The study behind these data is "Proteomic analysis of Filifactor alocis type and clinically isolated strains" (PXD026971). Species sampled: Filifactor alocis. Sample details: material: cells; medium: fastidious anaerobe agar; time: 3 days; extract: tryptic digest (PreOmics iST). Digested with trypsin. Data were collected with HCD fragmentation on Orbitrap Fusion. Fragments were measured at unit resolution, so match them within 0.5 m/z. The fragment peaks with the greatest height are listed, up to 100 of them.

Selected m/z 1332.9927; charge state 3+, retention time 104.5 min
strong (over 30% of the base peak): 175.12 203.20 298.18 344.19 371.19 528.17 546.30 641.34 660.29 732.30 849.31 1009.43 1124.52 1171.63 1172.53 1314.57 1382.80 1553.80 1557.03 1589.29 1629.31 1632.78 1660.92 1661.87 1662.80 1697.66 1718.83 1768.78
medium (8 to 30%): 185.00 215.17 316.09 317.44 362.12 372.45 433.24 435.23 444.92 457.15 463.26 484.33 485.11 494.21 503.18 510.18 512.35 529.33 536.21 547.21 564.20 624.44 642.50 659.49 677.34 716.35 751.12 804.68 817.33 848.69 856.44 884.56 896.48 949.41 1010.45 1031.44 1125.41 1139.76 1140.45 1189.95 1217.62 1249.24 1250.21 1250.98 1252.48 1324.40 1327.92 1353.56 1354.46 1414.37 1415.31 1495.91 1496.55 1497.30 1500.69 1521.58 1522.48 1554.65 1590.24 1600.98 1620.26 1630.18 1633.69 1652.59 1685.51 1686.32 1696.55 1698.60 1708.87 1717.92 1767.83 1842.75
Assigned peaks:
175.12 y1
371.19 y3
484.33 y4
732.30 y6
1009.43 y8
1124.52 y9
1252.48 y10
1353.56 y11
1500.69 y12
1696.55 y14
884.56 y15^2
1171.63 y20^2
1314.57 y23^2
1414.37 y25^2
1495.91 y26^2
1632.78 y29^2
1660.92 y30^2
203.20 b2
316.09 b3
463.26 b4
564.20 b5
677.34 b6
1249.24 b24^2
185.00 b2-18
298.18 b3-18
546.30 b5-18
716.35 b7-18
435.23 a4
536.21 a5
1767.83 y15 or y32^2
547.21 b5-18 13C
1010.45 y8 13C
1125.41 y9 13C
Interpretation: TTIFTLGSADYTVEGVAM(+15.99)KLDAPVFTQDNYTM(+15.99)LPVR
Reliability: confident, 99%
Molecular formula: C178H278N42O58S2; Theoretical neutral mass: 3995.9537 Da; Protein: Copper amine oxidase domain protein (HMPREF0389_01225, D6GSY8); Protein positions: 582-617; Stretches of unproven order: S8-D10, T12-V13, E14-V16, A17-D21, P23-V24, N29-Y30, T31-M32, P34-V35